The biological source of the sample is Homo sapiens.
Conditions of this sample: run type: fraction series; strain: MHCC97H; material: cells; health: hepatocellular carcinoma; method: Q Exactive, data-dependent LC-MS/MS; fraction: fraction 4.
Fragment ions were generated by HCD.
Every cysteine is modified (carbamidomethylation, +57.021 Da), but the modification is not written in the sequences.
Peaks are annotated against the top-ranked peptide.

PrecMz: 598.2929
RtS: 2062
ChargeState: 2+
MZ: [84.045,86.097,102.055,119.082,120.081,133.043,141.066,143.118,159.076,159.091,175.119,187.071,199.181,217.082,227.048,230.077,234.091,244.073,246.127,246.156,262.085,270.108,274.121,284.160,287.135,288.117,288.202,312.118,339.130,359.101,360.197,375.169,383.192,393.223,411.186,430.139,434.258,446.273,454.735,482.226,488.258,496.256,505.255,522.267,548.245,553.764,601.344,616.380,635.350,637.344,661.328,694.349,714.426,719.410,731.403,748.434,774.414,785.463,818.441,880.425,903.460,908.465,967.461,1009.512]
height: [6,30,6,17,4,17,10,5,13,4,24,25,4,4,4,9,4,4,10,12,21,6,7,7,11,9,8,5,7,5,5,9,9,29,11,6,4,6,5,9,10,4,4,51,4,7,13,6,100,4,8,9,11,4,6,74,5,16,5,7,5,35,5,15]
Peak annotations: 84.045 is imm. E-H2O | 86.097 is imm. L/I | 102.055 is imm. E | 120.081 is imm. F | 133.043 is imm. C(cam) | 159.076 is a2 | 175.119 is y1 | 187.071 is b2 | 217.082 is internal-DT | 234.091 is internal-TC-CO | 244.073 is internal-TC-H2O | 246.127 is internal-CL-CO | 246.156 is y2 | 262.085 is internal-TC | 270.108 is b3-H2O | 274.121 is internal-CL | 288.117 is b3 | 375.169 is internal-TCL | 393.223 is y3 | 430.139 is b4-H2O | 454.735 is y7++ | 496.256 is y8-H2O++ | 505.255 is y8++ | 522.267 is y4 | 553.764 is y9-H2O++ | 635.350 is y5 | 731.403 is y6-NH3 | 748.434 is y6 | 908.465 is y7 | 1009.512 is y8
Candidate peptides: {"ADTCLLEFAR": "firm"}
Calculated mass: 1194.5703 Da; Precursor error: +0.8 ppm; Explained intensity: 69%; Cleavages seen: 8 of 9; Source protein: Lysophosphatidylcholine acyltransferase 1 (LPCAT1, Q8NF37); Protein's organism: Homo sapiens; Neutral mass: 1194.571 Da; Residues the ladder does not order: A1-D2